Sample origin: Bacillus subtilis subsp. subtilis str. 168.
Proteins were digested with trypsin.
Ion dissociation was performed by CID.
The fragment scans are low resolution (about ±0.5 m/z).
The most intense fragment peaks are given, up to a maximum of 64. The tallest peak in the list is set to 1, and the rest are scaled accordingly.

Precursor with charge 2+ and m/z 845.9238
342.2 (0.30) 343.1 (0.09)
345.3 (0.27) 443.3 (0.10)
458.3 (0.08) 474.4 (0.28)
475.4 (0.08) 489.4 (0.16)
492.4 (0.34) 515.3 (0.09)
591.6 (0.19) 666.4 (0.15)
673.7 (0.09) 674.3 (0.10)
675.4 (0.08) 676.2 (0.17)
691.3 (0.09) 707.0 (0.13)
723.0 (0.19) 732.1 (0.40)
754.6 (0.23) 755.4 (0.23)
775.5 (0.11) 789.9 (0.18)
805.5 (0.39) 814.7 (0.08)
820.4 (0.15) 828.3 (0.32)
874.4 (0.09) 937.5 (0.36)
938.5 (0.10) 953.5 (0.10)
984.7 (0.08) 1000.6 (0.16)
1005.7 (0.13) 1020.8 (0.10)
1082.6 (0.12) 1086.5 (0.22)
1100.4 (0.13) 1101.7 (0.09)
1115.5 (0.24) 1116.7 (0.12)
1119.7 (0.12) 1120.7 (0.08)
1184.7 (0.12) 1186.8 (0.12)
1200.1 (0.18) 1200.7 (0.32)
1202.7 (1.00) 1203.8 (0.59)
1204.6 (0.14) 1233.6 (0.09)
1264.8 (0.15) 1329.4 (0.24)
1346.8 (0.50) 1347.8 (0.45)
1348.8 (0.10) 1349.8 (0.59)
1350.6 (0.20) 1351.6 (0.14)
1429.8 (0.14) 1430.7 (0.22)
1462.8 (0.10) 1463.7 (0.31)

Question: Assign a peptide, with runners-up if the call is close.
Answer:
1. IDLFSDM(ox)VYVFTPK (prob. 0.99)

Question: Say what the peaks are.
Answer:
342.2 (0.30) [b3] 343.1 (0.09) [n/a]
345.3 (0.27) [y3] 443.3 (0.10) [n/a]
458.3 (0.08) [n/a] 474.4 (0.28) [y4-H2O]
475.4 (0.08) [n/a] 489.4 (0.16) [b4]
492.4 (0.34) [y4] 515.3 (0.09) [n/a]
591.6 (0.19) [y5] 666.4 (0.15) [n/a]
673.7 (0.09) [n/a] 674.3 (0.10) [n/a]
675.4 (0.08) [n/a] 676.2 (0.17) [n/a]
691.3 (0.09) [n/a] 707.0 (0.13) [n/a]
723.0 (0.19) [n/a] 732.1 (0.40) [y12^2]
754.6 (0.23) [y6] 755.4 (0.23) [n/a]
775.5 (0.11) [n/a] 789.9 (0.18) [n/a]
805.5 (0.39) [n/a] 814.7 (0.08) [n/a]
820.4 (0.15) [b7-H2O] 828.3 (0.32) [n/a]
874.4 (0.09) [n/a] 937.5 (0.36) [b8]
938.5 (0.10) [b8+i] 953.5 (0.10) [n/a]
984.7 (0.08) [n/a] 1000.6 (0.16) [y8]
1005.7 (0.13) [n/a] 1020.8 (0.10) [n/a]
1082.6 (0.12) [b9-H2O] 1086.5 (0.22) [n/a]
1100.4 (0.13) [n/a] 1101.7 (0.09) [n/a]
1115.5 (0.24) [y9] 1116.7 (0.12) [n/a]
1119.7 (0.12) [n/a] 1120.7 (0.08) [n/a]
1184.7 (0.12) [n/a] 1186.8 (0.12) [n/a]
1200.1 (0.18) [n/a] 1200.7 (0.32) [n/a]
1202.7 (1.00) [y10] 1203.8 (0.59) [y10+i]
1204.6 (0.14) [n/a] 1233.6 (0.09) [n/a]
1264.8 (0.15) [n/a] 1329.4 (0.24) [n/a]
1346.8 (0.50) [b11] 1347.8 (0.45) [b11+i]
1348.8 (0.10) [n/a] 1349.8 (0.59) [y11]
1350.6 (0.20) [y11+i] 1351.6 (0.14) [n/a]
1429.8 (0.14) [b12-H2O] 1430.7 (0.22) [n/a]
1462.8 (0.10) [y12] 1463.7 (0.31) [n/a]

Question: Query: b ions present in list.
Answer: b3, b4, b8 and b11.

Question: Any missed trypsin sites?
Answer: Zero missed sites.

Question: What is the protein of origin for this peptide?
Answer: GTP pyrophosphokinase (relA, O54408), residues 387 to 400.

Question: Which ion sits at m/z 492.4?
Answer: For m/z 492.4, the assignment is y4: the last 4 residues (FTPK), charge 1+.